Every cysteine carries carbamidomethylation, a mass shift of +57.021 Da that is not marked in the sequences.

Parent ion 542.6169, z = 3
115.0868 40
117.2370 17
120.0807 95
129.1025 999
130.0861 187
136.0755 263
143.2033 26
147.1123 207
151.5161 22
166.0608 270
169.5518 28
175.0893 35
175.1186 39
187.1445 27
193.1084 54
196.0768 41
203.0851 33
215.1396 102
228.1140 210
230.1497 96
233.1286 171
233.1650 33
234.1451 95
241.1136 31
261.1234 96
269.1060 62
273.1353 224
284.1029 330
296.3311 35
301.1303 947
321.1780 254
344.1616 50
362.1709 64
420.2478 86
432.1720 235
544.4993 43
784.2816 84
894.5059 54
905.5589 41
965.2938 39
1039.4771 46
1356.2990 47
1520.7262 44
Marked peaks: 147.11 -> y1 +K, 234.15 -> y2 +S, 321.18 -> y3 +S, 420.25 -> y4 +V, 894.51 -> y8, 301.13 -> b2 +YH, 432.17 -> b3 +M, 129.10 -> y1-H2O, 130.09 -> y1-NH3, 273.14 -> a2, 175.09 -> internal MA-CO, 187.14 -> internal TI-CO, 203.09 -> internal MA, 215.14 -> internal TI, 230.15 -> internal TK, 233.13 -> internal PY-CO, 241.11 -> internal HM-CO, 261.12 -> internal PY, 269.11 -> internal HM, 344.16 -> internal PYT-H2O, 362.17 -> internal PYT, 136.08 -> Imm-Y
Ranked matches: {"YHMATKPYTIVSSK": 0.99}
Error: +0.3 ppm; Explained intensity: 73%; Cleavages seen: 7 of 13; Protein match: NADH dehydrogenase [ubiquinone] 1 beta subcomplex subunit 6 (Ndufb6, Q3UIU2); Location: 88-101; Species: Mus musculus; Observed mass: 1624.829 Da; Residues whose order the peaks leave open: Y1-H2, A4-K6, P7-I10

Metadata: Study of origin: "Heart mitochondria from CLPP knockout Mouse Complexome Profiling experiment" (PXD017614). Species: Mus musculus. The sample: material: heart mitochondria; extract: digitonin, BN-PAGE gel slices. Enzymatic digestion was performed using trypsin. The data come from Q Exactive. Fragments with a clear isotope pattern were recalculated as singly charged ions.